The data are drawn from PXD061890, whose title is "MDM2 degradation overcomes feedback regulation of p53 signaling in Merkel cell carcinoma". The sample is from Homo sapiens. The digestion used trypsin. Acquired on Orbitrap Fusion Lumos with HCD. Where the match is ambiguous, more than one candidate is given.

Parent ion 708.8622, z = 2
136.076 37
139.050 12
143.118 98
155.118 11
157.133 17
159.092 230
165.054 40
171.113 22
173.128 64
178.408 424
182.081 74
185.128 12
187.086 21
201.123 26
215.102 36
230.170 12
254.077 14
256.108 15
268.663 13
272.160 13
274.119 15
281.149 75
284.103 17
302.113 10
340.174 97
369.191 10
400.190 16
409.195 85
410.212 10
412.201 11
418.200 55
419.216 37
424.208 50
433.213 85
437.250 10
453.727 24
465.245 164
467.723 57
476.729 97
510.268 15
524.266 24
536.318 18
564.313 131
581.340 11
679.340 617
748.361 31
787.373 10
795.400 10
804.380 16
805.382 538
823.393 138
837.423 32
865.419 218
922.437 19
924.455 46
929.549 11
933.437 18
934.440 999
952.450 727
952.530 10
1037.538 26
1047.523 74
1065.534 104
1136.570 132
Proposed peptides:
#1 [TMTpro]-C[Carbamidomethyl]VDWSIAVY	99%
Monoisotopic mass: 1415.7080 Da
Bonds covered: 8 of 8
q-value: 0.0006
Termini: one end was not made by the enzyme
Order not fixed by the main ion series: none
Explained peaks:
imm Y: 136.076
int AV-28: 143.118
int IA-28: 157.133
imm W: 159.092
int AV: 171.113
int SI-28: 173.128
y1: 182.081
int IA: 185.128
int SI: 201.123
int VD: 215.102
int WS-18: 256.108
int SIA: 272.160
int WS: 274.119
y2: 281.149
int DW: 302.113
a1: 437.250
b1: 465.245
a2: 536.318
b2: 564.313
b3: 679.340
a4: 837.423
b4: 865.419
a5: 924.455
b5-18: 934.440
b5: 952.450
a6: 1037.538
b6-18: 1047.523
b6: 1065.534
b7: 1136.570